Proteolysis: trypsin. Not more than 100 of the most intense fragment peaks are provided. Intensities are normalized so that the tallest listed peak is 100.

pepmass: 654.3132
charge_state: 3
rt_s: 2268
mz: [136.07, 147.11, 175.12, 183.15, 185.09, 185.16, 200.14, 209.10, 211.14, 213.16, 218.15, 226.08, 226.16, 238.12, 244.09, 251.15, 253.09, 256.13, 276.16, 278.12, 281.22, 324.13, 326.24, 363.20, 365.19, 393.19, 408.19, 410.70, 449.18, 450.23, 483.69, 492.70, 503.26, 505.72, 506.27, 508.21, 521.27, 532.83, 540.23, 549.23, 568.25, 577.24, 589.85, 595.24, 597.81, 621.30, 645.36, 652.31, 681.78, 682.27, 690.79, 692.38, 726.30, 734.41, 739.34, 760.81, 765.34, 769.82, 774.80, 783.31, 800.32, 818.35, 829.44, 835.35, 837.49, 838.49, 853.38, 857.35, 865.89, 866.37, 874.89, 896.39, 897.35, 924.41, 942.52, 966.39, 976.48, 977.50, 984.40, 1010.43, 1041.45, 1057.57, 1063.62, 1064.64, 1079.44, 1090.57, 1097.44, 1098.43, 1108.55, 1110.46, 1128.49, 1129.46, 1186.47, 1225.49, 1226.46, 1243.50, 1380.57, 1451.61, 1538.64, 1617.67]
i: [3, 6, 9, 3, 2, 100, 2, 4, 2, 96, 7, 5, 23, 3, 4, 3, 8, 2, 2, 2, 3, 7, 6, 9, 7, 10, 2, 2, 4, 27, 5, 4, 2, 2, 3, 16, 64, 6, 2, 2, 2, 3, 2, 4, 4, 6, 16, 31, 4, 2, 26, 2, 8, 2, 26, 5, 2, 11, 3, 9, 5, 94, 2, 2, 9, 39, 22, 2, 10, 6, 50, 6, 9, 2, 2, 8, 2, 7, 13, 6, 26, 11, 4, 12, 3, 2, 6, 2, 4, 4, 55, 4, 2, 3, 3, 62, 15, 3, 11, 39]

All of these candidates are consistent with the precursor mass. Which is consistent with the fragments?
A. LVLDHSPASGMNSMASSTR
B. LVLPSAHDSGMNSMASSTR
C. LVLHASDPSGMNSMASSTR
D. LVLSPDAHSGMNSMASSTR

LVLPSAHDSGMNSMASSTR (B).

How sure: 99%
Peak labels: y1 +R (175.12) | y2 +T (276.16) | y3 +S (363.20) | y4 +S (450.23) | y5 +A (521.27) | y6 +M (652.31) | y7 +S (739.34) | y8 +N (853.38) | y10 +GM (1041.45) | y11 +S (1128.49) | y12 +D (1243.50) | y13 +H (1380.57) | y13²⁺ (690.79) | y14 +A (1451.61) | y14²⁺ (726.30) | y15 +S (1538.64) | y15²⁺ (769.82) | y16²⁺ +P (818.35) | y17²⁺ +L (874.89) | b2 +LV (213.16) | b3 +L (326.24) | b11 (1108.55) | y5-H2O (503.26) | y11-H2O (1110.46) | y12-H2O (1225.49) | y13-H2O²⁺ (681.78) | y13-NH3²⁺ (682.27) | y15-H2O²⁺ (760.81) | y16-H2O (1617.67) | y17-H2O²⁺ (865.89) | y17-NH3²⁺ (866.37) | a2 (185.16) | int(LP-CO) (183.15) | int(PS) (185.09) | int(AH) (209.10) | int(LP) (211.14) | int(PSA-H2O) (238.12) | int(HD) (253.09) | int(PSA) (256.13) | int(AHD) (324.13) | int(PSAH) (393.19) | int(PSAHDS) (595.24)